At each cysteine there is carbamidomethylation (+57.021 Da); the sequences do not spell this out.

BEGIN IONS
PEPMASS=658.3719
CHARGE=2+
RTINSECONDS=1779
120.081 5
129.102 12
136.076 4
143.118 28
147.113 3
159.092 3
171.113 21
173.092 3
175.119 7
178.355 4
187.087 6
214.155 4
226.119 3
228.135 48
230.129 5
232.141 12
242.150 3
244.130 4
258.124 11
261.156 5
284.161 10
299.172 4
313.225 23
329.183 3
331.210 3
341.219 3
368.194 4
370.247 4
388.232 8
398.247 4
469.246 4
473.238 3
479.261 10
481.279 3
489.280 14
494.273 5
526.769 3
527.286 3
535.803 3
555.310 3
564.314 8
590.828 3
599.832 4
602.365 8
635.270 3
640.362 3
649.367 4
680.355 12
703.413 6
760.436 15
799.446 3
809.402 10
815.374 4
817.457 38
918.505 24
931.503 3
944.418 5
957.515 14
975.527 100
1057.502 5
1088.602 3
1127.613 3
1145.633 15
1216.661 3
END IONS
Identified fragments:
* 175.119 = y1+
* 232.141 = y2+
* 331.210 = y3+
* 388.232 = y4+
* 489.280 = y5+
* 602.365 = y6+
* 703.413 = y7+
* 760.436 = y8+
* 817.457 = y9+
* 918.505 = y10+
* 975.527 = y11+
* 1088.602 = y12+
* 1145.633 = y13+
* 1216.661 = y14+
* 171.113 = b2+
* 228.135 = b3+
* 341.219 = b4+
* 799.446 = y9-H2O+
* 957.515 = y11-H2O+
* 479.261 = y11-H2O++
* 535.803 = y12-H2O++
* 1127.613 = y13-H2O+
* 564.314 = y13-H2O++
* 599.832 = y14-H2O++
* 481.279 = b6-H2O+
* 143.118 = a2+
* 313.225 = a4+
* 649.367 = parent-H2O++
* 242.150 = internal AGI
* 299.172 = internal AGIG
* 329.183 = internal GIGT
Peptide: VAGIGTGGTITGVGR
Confidence in the match: 99%
Mods: none | Formula: C55H98N18O19 | Calculated monoisotopic mass: 1314.7256 Da | Bond coverage: 14 of 14 | Measured neutral mass: 1314.729 Da | Order not fixed by the main ion series: none

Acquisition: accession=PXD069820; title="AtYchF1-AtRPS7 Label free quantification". The sample originates from Arabidopsis thaliana. Experimental condition: material: whole seedlings; time: 11 days old. Peptides were produced with trypsin as the protease. Instrument = Orbitrap Fusion Lumos; fragmentation = HCD.